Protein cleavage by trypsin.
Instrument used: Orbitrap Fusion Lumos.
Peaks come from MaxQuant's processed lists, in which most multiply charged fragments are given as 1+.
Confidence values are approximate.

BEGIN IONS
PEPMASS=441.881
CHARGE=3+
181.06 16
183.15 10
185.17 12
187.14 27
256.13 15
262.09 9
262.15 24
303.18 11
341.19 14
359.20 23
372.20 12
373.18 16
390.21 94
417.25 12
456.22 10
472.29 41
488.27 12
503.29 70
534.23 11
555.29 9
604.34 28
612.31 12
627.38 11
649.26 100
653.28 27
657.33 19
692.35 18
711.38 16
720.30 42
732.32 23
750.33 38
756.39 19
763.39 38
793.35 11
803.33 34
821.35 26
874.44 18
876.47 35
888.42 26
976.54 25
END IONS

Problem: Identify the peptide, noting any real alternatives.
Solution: FRDDDATLQSR [confident, 99%]

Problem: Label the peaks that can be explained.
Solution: 262.15 y2+; 372.20 y3-H2O+; 373.18 y3-NH3+; 390.21 y3+; 503.29 y4+; 534.23 b4+; 604.34 y5+; 649.26 b5+; 720.30 b6+; 793.35 a7+; 803.33 b7-H2O+; 821.35 b7+

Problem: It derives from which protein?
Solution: SAGA complex/NuA4 acetyltransferase complex subunit TRA1 (TRA1, P38811), residues 14 to 24.

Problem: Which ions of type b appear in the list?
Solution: b4, b5, b6 and b7.

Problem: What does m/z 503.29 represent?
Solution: At m/z 503.29: y4+, corresponding to the last 4 residues (LQSR), charge 1+.